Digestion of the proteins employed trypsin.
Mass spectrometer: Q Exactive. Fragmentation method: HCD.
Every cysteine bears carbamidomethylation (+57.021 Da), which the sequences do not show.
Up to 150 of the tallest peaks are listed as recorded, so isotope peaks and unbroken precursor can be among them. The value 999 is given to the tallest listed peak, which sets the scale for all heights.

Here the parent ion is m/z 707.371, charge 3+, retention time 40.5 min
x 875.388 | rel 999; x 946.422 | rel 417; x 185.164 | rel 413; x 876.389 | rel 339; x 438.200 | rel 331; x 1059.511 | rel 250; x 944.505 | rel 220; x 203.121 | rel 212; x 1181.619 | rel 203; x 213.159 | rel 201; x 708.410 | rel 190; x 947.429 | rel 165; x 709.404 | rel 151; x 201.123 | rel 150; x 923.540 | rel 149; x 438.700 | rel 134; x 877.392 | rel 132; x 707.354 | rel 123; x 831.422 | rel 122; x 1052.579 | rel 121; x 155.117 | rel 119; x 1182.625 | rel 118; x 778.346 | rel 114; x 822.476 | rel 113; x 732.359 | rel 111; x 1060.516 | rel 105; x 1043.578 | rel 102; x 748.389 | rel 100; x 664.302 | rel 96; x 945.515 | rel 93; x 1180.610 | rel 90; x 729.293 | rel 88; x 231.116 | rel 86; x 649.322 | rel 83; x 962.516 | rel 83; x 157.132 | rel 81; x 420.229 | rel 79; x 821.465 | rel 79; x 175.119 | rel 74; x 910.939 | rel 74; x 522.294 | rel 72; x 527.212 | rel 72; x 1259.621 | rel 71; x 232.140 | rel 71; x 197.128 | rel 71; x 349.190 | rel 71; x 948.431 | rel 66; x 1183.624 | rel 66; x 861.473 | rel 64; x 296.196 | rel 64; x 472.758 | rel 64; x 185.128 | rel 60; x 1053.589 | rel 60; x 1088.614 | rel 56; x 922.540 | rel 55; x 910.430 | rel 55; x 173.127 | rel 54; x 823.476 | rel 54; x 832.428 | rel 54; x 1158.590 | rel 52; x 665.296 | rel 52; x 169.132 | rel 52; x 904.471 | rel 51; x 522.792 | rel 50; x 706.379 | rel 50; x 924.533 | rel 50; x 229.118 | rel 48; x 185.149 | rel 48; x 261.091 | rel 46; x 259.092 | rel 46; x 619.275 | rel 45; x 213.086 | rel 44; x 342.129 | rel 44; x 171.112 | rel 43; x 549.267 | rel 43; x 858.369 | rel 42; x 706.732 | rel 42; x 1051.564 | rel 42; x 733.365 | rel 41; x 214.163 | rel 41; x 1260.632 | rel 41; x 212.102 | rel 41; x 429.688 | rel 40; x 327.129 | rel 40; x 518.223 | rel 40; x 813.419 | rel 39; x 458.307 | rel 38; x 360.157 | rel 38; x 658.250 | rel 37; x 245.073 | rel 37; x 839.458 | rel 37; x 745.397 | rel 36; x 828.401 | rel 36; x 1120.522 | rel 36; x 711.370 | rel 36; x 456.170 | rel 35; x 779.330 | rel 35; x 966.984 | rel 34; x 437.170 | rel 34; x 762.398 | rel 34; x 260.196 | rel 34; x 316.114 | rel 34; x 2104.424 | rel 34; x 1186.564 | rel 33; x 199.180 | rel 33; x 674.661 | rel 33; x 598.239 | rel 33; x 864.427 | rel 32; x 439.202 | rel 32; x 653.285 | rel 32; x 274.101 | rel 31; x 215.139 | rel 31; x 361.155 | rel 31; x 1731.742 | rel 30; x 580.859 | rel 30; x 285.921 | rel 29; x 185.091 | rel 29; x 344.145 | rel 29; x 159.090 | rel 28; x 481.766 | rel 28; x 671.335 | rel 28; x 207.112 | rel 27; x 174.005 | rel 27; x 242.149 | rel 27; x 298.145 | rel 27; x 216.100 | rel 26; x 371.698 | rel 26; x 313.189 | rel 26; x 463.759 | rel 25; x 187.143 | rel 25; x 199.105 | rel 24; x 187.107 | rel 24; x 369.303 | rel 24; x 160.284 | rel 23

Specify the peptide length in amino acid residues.
20 residues in total.

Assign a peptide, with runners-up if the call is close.
LVSEGYVLTVLAPNDEAMAK
ID confidence: 0.99

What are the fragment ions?
ion	m/z
y3	349.190
y4	420.229
y5	549.267
y6	664.302
y7	778.346
y8	875.388
y8(2+)	438.200
y9	946.422
y10	1059.511
y11	1158.590
y12	1259.621
b2	213.159
b6	649.322
b7	748.389
b8	861.473
b9	962.516
y2-NH3	201.123
y8-NH3	858.369
y8-NH3(2+)	429.688
b9-H2O	944.505
b10-H2O	1043.578
a2	185.164
LA-CO internal	157.132
LA internal	185.128
VS internal	187.107
LT-CO internal	187.143
LT-H2O internal	197.128
PN internal	212.102
LT internal	215.139
SEG internal	274.101
DEA internal	316.114
PND internal	327.129
PNDE internal	456.170
PNDEA internal	527.212
PNDEAM internal	658.250
b2 M+1	214.163
y8(2+) M+1	438.700
y8(2+) M+2	439.202
y8 M+1	876.389
y8 M+2	877.392
b9-H2O M+1	945.515
y9 M+1	947.429
y9 M+2	948.431
y10 M+1	1060.516
y12 M+1	1260.632

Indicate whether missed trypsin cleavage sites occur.
None present.

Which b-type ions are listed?
b2, b6, b7, b8 and b9.

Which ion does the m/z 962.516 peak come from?
Assignment for m/z 962.516: b9, i.e. the first 9 residues (LVSEGYVLT), charge 1+.

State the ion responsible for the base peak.
You are looking at y8 at m/z 875.388, which corresponds to the last 8 residues (PNDEAMAK), charge 1+.